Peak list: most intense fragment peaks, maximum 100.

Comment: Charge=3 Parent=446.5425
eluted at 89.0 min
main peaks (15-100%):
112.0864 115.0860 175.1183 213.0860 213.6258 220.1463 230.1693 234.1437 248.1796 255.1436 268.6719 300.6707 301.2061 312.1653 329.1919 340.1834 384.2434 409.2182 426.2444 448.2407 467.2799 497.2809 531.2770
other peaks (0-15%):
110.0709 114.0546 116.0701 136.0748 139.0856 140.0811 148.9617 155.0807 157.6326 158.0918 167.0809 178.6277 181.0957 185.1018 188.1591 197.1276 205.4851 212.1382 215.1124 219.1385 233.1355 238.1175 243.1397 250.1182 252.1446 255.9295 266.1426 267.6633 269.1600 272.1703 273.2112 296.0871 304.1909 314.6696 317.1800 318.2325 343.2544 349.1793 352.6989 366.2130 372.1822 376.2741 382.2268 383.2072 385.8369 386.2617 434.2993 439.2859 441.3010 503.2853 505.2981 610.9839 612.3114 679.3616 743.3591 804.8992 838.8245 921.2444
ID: (+229.16)-AM(+15.99)T(+79.97)PDAPGPR
Match confidence: 99%
PTMs: a TMT 6/10/11-plex tag on the N-terminus, oxidation on M2 and phosphorylation on T3
Matched intensity: 56%
Species: Chlamydomonas reinhardtii
Measured neutral mass: 1336.606 Da
Fragment annotation:
- 112.0864: imm R-NH3
- 155.0807: int. PG
- 158.0918: y1-NH3
- 175.1183: y1
- 213.0860: int. PD
- 213.6258: y4++
- 230.1693: tag ion
- 255.1436: y2-NH3
- 272.1703: y2
- 273.2112: a1
- 301.2061: b1
- 312.1653: y3-NH3
- 329.1919: y3
- 384.2434: b2-CH4SO
- 409.2182: y4-NH3
- 426.2444: y4
- 448.2407: b2
- 497.2809: y5
- 531.2770: b3-H3PO4
- 612.3114: y6
- 743.3591: b5-H3PO4

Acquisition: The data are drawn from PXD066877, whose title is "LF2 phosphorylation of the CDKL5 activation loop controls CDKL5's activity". The sample was taken from Chlamydomonas reinhardtii. Sample conditions: method: TMT 6-plex, Q Exactive Plus. The protease used was trypsin. The peptide ions were fragmented by HCD.